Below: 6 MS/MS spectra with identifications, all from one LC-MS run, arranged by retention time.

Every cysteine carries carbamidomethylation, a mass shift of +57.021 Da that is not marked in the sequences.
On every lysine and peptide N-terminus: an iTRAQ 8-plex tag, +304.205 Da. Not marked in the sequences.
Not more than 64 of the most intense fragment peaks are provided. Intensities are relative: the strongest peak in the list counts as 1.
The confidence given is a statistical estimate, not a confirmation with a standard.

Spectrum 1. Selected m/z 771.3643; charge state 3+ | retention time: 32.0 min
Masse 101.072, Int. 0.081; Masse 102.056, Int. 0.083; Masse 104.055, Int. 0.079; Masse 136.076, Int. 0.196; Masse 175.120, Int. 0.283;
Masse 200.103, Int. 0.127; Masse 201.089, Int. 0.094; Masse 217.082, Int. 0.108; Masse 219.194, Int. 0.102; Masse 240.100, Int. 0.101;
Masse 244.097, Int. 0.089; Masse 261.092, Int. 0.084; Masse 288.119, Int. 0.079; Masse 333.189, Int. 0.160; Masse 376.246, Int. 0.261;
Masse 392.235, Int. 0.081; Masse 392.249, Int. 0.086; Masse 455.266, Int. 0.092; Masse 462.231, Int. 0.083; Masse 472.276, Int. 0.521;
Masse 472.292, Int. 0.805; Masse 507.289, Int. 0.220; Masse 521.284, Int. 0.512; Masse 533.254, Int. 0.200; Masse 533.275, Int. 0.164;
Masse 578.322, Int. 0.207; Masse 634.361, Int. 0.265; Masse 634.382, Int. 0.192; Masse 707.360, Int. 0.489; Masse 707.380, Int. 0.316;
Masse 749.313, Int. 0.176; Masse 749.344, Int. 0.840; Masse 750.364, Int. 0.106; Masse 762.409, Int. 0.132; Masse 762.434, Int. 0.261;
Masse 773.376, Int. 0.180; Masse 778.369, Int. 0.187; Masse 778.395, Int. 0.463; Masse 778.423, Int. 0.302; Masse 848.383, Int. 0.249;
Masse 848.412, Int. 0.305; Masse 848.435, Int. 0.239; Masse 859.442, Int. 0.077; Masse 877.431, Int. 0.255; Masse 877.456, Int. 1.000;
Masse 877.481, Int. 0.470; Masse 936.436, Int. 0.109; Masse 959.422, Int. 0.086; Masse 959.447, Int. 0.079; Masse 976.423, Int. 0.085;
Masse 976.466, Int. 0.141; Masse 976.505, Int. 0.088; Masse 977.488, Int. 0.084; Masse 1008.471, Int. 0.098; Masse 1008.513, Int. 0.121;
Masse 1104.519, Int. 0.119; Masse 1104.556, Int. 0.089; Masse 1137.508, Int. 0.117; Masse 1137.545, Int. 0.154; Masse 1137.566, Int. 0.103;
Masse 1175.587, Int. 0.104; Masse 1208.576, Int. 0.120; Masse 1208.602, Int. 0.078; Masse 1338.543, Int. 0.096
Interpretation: SELQDMEAQQVSEAESAR
Confidence: 0.99
Modified residues: only the fixed ones | Calculated monoisotopic mass: 2311.0905 Da | Taxon: Felis catus | Stretches of unproven order: S12-E13, S16-A17
Peak annotations: 175.120 y1, 333.189 y3, 462.231 y4, 533.275 y5, 749.344 y7, 848.412 y8, 976.466 y9, 1104.519 y10, 1175.587 y11, 392.249 b1, 521.284 b2, 634.382 b3, 762.434 b4, 877.456 b5, 1008.513 b6, 1137.545 b7, 1208.576 b8, 959.447 y9-17, 859.442 b5-18, 288.119 int. SEA, 101.072 immonium Q, 102.056 immonium E, 104.055 immonium M

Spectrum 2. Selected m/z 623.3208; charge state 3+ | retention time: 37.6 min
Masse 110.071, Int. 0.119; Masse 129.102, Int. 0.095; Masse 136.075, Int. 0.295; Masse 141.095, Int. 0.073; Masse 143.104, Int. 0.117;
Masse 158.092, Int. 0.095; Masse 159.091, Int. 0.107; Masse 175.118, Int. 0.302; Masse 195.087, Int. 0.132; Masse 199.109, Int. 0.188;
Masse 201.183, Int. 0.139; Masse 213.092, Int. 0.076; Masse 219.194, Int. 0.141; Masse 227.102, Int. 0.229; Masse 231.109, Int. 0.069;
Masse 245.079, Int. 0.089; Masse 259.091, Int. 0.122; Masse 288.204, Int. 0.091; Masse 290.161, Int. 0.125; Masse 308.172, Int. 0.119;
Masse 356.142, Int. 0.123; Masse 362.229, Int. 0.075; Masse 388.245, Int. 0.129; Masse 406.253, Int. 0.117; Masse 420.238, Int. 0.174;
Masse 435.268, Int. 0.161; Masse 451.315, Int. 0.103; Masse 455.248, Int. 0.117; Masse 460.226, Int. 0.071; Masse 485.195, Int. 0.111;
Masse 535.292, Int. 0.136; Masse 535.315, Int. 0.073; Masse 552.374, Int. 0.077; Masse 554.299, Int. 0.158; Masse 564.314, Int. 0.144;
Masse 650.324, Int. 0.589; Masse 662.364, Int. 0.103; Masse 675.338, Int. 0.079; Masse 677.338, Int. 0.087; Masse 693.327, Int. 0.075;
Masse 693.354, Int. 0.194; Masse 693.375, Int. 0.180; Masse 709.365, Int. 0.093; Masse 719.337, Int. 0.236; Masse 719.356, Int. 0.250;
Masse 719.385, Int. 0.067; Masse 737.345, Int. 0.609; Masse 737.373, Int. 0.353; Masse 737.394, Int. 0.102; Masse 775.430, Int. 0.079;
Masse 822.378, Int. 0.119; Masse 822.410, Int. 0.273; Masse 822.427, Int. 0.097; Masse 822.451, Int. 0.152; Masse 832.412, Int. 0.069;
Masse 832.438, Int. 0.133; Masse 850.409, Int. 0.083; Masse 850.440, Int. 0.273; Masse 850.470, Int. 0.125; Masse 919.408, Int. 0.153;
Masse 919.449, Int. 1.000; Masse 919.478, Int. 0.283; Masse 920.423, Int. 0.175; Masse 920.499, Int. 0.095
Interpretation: TEDSLVPEEEFLR
Confidence: 0.99
Modified residues: only the fixed ones | Calculated monoisotopic mass: 1866.9518 Da | Taxon: Felis catus | Stretches of unproven order: E2-D3
Peak annotations: 175.118 y1, 288.204 y2, 435.268 y3, 564.314 y4, 693.354 y5, 822.410 y6, 919.449 y7, 460.226 y7^2+, 406.253 b1, 650.324 b3, 737.373 b4, 850.440 b5, 158.092 y1-17, 675.338 y5-18, 719.356 b4-18, 832.438 b5-18, 709.365 a4, 822.451 a5, 356.142 int. PEE

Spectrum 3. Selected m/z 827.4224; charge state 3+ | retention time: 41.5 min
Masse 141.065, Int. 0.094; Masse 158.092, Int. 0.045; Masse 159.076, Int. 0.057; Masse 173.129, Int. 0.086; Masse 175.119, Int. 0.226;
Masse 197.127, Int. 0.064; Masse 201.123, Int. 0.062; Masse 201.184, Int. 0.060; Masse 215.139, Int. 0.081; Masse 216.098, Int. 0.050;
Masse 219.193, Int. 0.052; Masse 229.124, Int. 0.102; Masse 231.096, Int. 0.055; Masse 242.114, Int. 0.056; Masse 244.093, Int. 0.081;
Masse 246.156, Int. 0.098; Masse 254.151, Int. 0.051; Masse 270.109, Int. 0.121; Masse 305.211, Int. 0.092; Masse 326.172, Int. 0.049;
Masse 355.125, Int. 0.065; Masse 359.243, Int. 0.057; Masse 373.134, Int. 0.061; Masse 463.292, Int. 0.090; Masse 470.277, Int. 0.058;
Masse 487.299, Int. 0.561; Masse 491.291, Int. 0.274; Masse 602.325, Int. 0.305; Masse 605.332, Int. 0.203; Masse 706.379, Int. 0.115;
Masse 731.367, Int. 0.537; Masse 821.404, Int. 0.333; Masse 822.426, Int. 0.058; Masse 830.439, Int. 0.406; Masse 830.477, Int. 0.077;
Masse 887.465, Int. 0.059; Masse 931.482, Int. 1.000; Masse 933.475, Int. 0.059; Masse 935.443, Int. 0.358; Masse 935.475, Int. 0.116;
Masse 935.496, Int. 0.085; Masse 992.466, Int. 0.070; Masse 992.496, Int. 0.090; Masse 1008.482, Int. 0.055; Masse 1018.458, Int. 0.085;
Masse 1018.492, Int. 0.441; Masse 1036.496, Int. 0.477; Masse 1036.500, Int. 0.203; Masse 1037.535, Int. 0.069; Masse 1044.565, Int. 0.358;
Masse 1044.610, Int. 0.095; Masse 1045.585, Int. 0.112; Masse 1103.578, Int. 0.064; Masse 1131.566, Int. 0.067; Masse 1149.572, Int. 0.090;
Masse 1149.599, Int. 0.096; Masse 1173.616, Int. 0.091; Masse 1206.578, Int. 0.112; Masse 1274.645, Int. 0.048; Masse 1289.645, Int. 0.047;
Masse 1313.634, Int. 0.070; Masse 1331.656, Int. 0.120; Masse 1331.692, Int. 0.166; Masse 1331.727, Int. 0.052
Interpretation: WNTDNTLGTEITVEDQLAR
Confidence: 0.99
Modified residues: only the fixed ones | Calculated monoisotopic mass: 2479.2498 Da | Taxon: Felis catus | Stretches of unproven order: none
Peak annotations: 175.119 y1, 246.156 y2, 359.243 y3, 487.299 y4, 602.325 y5, 731.367 y6, 830.439 y7, 931.482 y8, 1044.565 y9, 1173.616 y10, 1274.645 y11, 1331.692 y12, 491.291 b1, 605.332 b2, 706.379 b3, 821.404 b4, 935.443 b5, 1036.500 b6, 1149.572 b7, 158.092 y1-17, 470.277 y4-17, 1018.492 b6-18, 1131.566 b7-18, 1289.645 b9-18, 463.292 a1, 141.065 int. GT-18, 159.076 int. GT, 173.129 int. TV-28, 197.127 int. TL-18, 201.123 int. TV, 215.139 int. TL, 216.098 int. NT, 231.096 int. TE, 244.093 int. DQ, 355.125 int. EDQ-18, 373.134 int. EDQ, 305.211 whole tag

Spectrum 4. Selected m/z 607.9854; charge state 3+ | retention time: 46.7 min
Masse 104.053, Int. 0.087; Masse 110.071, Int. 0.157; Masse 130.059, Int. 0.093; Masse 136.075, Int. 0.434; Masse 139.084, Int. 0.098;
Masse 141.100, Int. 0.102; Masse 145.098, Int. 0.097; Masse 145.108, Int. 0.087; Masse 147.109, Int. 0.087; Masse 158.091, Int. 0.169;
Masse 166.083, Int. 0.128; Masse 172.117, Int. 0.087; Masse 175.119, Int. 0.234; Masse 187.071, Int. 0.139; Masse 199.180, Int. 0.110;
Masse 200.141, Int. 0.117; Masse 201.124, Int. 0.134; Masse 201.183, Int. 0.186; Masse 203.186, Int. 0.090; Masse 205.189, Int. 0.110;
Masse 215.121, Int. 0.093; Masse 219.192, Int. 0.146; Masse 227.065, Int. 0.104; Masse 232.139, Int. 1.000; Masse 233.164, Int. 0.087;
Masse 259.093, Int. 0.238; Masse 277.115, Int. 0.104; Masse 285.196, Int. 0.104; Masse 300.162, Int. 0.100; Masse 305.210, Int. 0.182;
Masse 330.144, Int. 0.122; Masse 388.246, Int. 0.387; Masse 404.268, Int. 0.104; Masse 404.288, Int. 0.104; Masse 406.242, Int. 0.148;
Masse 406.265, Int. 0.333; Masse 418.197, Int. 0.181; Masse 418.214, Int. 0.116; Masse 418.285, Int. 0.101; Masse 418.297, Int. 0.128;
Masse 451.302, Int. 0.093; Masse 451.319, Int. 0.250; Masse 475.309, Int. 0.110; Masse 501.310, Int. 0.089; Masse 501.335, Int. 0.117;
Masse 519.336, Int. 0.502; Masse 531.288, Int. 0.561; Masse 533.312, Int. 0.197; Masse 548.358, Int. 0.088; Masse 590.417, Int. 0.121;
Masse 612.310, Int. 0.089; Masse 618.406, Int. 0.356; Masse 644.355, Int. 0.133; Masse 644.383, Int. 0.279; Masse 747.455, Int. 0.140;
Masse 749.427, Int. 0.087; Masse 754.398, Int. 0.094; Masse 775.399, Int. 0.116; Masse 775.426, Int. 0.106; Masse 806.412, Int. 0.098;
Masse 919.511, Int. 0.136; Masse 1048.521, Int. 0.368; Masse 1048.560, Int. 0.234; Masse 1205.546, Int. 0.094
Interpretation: TLVENGEMILADGR
Confidence: 0.90
Modified residues: only the fixed ones | Calculated monoisotopic mass: 1820.9609 Da | Taxon: Felis catus | Stretches of unproven order: N5-E7, A11-D12
Peak annotations: 175.119 y1, 232.139 y2, 418.197 y4, 531.288 y5, 644.383 y6, 775.426 y7, 406.265 b1, 519.336 b2, 618.406 b3, 747.455 b4, 158.091 y1-17, 330.144 y3-17, 501.335 b2-18, 590.417 a3, 104.053 immonium M, 305.210 whole tag

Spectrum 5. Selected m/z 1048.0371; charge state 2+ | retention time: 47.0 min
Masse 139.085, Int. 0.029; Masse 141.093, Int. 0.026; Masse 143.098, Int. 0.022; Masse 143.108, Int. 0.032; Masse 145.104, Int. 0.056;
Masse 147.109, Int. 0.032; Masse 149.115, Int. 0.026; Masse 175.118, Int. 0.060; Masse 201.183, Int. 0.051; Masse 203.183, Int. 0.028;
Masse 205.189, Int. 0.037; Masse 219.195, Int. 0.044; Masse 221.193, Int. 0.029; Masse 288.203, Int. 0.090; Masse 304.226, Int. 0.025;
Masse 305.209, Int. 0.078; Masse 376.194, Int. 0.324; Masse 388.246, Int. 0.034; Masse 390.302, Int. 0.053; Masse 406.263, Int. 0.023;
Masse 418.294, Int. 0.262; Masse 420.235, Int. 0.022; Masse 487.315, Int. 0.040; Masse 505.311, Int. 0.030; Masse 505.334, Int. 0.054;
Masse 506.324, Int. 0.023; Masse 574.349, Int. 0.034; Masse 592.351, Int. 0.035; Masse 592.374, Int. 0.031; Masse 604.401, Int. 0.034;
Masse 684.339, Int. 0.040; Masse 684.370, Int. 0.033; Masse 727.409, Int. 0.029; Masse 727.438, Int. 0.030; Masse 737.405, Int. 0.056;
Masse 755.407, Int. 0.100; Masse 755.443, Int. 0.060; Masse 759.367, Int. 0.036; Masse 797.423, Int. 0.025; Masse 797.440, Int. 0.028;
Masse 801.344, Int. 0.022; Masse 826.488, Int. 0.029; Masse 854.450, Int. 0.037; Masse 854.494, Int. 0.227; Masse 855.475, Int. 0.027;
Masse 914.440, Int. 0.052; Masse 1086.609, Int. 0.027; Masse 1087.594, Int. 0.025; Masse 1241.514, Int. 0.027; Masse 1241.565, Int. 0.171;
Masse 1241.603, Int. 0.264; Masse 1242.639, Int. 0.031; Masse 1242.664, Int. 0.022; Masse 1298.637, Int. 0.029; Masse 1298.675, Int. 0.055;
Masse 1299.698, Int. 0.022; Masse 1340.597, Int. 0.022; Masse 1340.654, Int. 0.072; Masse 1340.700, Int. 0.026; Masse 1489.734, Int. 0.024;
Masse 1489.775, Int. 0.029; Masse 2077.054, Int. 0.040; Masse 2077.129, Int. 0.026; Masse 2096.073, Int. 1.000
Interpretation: ISSYVPTELFYDGSGR
Confidence: 0.99
Modified residues: only the fixed ones | Calculated monoisotopic mass: 2094.0576 Da | Taxon: Felis catus | Stretches of unproven order: P6-E8, F10-D12, G13-G15
Peak annotations: 175.118 y1, 376.194 y4, 801.344 y7, 914.440 y8, 1241.565 y11, 1340.654 y12, 418.294 b1, 505.334 b2, 592.351 b3, 854.494 b5, 487.315 b2-18, 574.349 b3-18, 737.405 b4-18, 390.302 a1, 305.209 whole tag

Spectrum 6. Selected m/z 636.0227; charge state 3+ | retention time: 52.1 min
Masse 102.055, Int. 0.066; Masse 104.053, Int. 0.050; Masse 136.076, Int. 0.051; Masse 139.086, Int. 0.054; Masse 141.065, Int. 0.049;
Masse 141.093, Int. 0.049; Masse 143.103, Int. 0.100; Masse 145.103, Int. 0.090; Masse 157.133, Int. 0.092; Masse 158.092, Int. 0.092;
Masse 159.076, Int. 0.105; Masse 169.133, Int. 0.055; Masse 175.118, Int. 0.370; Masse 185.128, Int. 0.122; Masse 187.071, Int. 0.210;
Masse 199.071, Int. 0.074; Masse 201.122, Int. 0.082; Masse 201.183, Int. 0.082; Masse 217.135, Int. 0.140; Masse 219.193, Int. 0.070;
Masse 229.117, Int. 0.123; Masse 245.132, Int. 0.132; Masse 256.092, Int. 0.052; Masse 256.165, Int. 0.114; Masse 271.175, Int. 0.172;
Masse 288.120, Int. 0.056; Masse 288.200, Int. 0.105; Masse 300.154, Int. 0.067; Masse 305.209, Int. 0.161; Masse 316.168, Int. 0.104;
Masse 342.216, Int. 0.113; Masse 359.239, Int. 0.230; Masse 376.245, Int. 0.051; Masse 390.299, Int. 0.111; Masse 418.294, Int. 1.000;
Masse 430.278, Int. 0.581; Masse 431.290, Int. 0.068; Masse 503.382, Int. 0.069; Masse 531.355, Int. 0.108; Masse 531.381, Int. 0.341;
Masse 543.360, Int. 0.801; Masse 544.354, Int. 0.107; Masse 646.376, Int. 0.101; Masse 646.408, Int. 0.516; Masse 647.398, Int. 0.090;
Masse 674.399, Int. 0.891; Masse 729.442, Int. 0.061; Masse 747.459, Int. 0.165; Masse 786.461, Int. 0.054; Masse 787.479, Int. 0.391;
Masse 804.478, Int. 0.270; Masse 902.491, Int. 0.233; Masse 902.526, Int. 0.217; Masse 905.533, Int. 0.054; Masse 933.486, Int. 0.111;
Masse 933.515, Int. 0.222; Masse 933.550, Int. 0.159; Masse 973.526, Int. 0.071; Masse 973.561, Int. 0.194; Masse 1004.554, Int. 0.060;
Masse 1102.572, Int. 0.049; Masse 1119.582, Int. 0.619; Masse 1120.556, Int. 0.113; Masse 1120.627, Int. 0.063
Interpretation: LLDTGEADLMLAALR
Confidence: 0.99
Modified residues: only the fixed ones | Calculated monoisotopic mass: 1905.0548 Da | Taxon: Felis catus | Stretches of unproven order: none
Peak annotations: 175.118 y1, 288.200 y2, 359.239 y3, 430.278 y4, 543.360 y5, 674.399 y6, 787.479 y7, 902.526 y8, 973.561 y9, 1102.572 y10, 418.294 b1, 531.381 b2, 646.408 b3, 747.459 b4, 804.478 b5, 933.515 b6, 1004.554 b7, 1119.582 b8, 158.092 y1-17, 271.175 y2-17, 342.216 y3-17, 729.442 b4-18, 786.461 b5-18, 390.299 a1, 503.382 a2, 141.065 int. TG-18, 157.133 int. LA-28, 159.076 int. TG, 185.128 int. LA, 187.071 int. GE, 201.122 int. LD-28, 217.135 int. LM-28, 229.117 int. LD, 245.132 int. LM, 256.165 int. LAA, 288.120 int. TGE, 300.154 int. ADL, 316.168 int. MLA, 102.055 immonium E, 104.053 immonium M

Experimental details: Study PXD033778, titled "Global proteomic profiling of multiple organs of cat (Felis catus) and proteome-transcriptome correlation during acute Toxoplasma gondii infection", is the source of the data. Sampled organism(s): Felis catus. Recorded for this sample: time: 7 days post-infection. The protease used was trypsin. Instrument of acquisition: TripleTOF 5600.